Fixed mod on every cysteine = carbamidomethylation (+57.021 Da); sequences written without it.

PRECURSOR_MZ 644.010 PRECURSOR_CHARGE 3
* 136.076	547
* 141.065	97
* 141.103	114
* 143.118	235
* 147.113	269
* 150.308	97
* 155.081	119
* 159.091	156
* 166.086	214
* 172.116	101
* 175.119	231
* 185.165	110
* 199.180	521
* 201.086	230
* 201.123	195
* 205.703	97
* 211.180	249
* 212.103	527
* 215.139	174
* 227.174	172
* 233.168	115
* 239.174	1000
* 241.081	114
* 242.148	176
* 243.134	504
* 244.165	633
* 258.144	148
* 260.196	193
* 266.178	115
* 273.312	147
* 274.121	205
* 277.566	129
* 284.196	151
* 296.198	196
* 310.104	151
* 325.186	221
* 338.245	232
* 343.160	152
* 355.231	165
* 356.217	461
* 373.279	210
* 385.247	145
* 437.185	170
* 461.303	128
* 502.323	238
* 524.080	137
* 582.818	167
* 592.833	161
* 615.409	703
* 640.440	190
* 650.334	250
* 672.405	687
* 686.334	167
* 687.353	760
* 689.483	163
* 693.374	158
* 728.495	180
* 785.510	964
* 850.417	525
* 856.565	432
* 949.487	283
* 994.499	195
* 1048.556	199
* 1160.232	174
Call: LLQTDDEEEAGLLELLK via the M+1 peak (0.90)
Mods: none; Elemental formula: C84H141N19O32; Share of listed intensity explained: 29%; Backbone bonds with an ion: 11 of 16; Source protein: Exportin-2 (CSE1L, P55060); Protein's organism: Homo sapiens; Observed mass: 1929.008 Da (M+1 peak)
Labelled peaks:
m/z 147.11: y1+
m/z 199.18: a2+
m/z 227.17: b2+
m/z 242.15: AGL internal
m/z 260.20: y2+
m/z 284.20: GLL internal
m/z 355.23: b3+
m/z 356.22: LLE internal
m/z 373.28: y3+
m/z 502.32: y4+
m/z 615.41: y5+
m/z 686.33: b6+
m/z 728.50: y6+
m/z 785.51: y7+
m/z 856.57: y8+

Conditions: Sample source (organism): Homo sapiens. Sample details: material: colon mucosa biopsy (sigmoid); clinical group: ulcerative colitis (non-inflamed tissue); method: nanoLC C18, Q Exactive Plus, positive DDA, label-free. Enzyme used for proteolysis: trypsin. The spectra were recorded with HCD fragmentation.